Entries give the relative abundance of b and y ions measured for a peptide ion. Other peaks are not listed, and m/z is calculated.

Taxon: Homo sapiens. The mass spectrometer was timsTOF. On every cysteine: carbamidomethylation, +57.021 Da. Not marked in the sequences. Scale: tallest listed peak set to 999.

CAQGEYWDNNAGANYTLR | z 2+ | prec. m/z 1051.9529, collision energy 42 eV
(546.198,615) [b5] | (552.314,444) [y4] | (666.357,435) [y5] | (709.261,324) [b6]
(794.416,837) [y7] | (979.496,367) [y9] | (1010.367,376) [b8] | (1124.410,658) [b9]
(1238.453,999) [b10]

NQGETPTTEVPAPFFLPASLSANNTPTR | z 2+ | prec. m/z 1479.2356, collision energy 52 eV
(373.219,999) [y3] | (773.390,387) [y7] | (860.422,531) [y8] | (1057.480,414) [b10]
(1060.538,477) [y10] | (1225.570,387) [b12] | (1228.628,351) [y12]

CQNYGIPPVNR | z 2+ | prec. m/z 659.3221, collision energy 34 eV
(289.162,296) [y2] | (403.139,699) [b3] | (485.283,301) [y4] | (566.203,458) [b4]
(582.336,999) [y5] | (623.224,319) [b5] | (695.420,333) [y6] | (736.308,356) [b6]
(752.441,328) [y7] | (833.361,190) [b7] | (915.505,250) [y8] | (1029.548,199) [y9]

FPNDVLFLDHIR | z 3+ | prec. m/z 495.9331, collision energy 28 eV
(270.648,584) [y4++] | (288.203,376) [y2] | (327.190,999) [y5++] | (425.262,746) [y3]
(457.266,694) [y7++] | (474.198,571) [b4] | (506.801,688) [y8++] | (540.289,370) [y4]
(564.314,409) [y9++] | (573.267,363) [b5] | (621.336,389) [y10++] | (653.373,305) [y5]
(669.862,376) [y11++] | (686.351,292) [b6] | (800.441,337) [y6] | (833.419,525) [b7]
(913.525,221) [y7] | (1012.594,285) [y8]

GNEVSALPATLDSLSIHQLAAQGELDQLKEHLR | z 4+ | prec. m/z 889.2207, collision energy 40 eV
(301.114,435) [b3] | (400.183,999) [b4] | (425.262,806) [y3] | (462.275,467) [y7++]
(487.215,975) [b5] | (554.305,556) [y4] | (558.252,572) [b6] | (671.336,467) [b7]
(682.399,354) [y5] | (768.389,314) [b8] | (768.910,548) [y13++] | (795.484,717) [y6]
(1038.569,516) [y8] | (1053.557,572) [b11] | (1093.587,395) [y19++] | (1150.130,532) [y20++]
(1168.584,942) [b12] | (1193.646,693) [y21++]

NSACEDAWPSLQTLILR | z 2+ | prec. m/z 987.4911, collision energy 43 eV
(273.119,497) [b3] | (288.203,453) [y2] | (401.287,321) [y3] | (433.150,379) [b4]
(514.371,458) [y4] | (562.193,163) [b5] | (615.419,194) [y5] | (677.220,220) [b6]
(743.477,436) [y6] | (748.257,312) [b7] | (856.561,255) [y7] | (934.336,577) [b8]
(943.594,449) [y8] | (1031.389,172) [b9] | (1040.646,999) [y9] | (1226.726,392) [y10]
(1231.505,348) [b11] | (1297.763,286) [y11] | (1359.563,326) [b12] | (1412.790,273) [y12]
(1541.832,229) [y13]

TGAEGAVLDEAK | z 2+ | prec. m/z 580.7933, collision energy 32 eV
(159.076,43) [b2] | (230.114,95) [b3] | (347.193,95) [y3] | (359.156,151) [b4]
(416.178,33) [b5] | (462.219,111) [y4] | (487.215,70) [b6] | (575.304,367) [y5]
(586.283,56) [b7] | (674.372,451) [y6] | (699.367,78) [b8] | (745.409,282) [y7]
(802.430,999) [y8] | (814.394,55) [b9] | (931.473,586) [y9] | (943.437,66) [b10]
(1002.510,71) [y10] | (1059.532,19) [y11]

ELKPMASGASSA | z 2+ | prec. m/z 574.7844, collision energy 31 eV
(371.229,584) [b3] | (479.210,610) [y6] | (550.247,525) [y7] | (599.322,188) [b5]
(670.359,376) [b6] | (757.391,454) [b7] | (778.340,227) [y9] | (814.413,564) [b8]
(885.450,201) [b9] | (906.435,999) [y10] | (972.482,240) [b10] | (1059.514,551) [b11]

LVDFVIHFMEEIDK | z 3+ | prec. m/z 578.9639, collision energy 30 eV
(262.140,836) [y2] | (475.255,340) [b4] | (504.266,470) [y4] | (524.742,738) [y8++]
(581.284,607) [y9++] | (630.818,627) [y10++] | (704.352,999) [y11++] | (761.866,764) [y12++]
(764.349,483) [y6] | (811.400,797) [y13++] | (911.418,235) [y7] | (1048.477,287) [y8]
(1161.561,366) [y9] | (1260.629,450) [y10]

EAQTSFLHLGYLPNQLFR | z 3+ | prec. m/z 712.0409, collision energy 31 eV
(201.087,31) [b2] | (322.187,66) [y2] | (329.146,59) [b3] | (339.190,55) [y5++]
(387.716,423) [y6++] | (430.193,33) [b4] | (435.271,89) [y3] | (444.259,133) [y7++]
(514.264,61) [b9++] | (517.225,22) [b5] | (525.790,49) [y8++] | (542.775,51) [b10++]
(563.330,72) [y4] | (610.843,57) [y10++] | (624.306,99) [b11++] | (677.373,149) [y5]
(679.372,164) [y11++] | (680.848,48) [b12++] | (729.375,29) [b13++] | (735.914,158) [y12++]
(774.426,999) [y6] | (777.378,35) [b7] | (786.396,45) [b14++] | (809.449,135) [y13++]
(850.426,65) [b15++] | (852.965,195) [y14++] | (887.510,104) [y7] | (903.489,491) [y15++]
(914.437,20) [b8] | (967.518,137) [y16++] | (1003.036,55) [y17++] | (1050.573,68) [y8]
(1084.542,26) [b10] | (1107.595,76) [y9] | (1220.679,35) [y10] | (1247.605,44) [b11]
(1357.738,17) [y11] | (1360.690,28) [b12]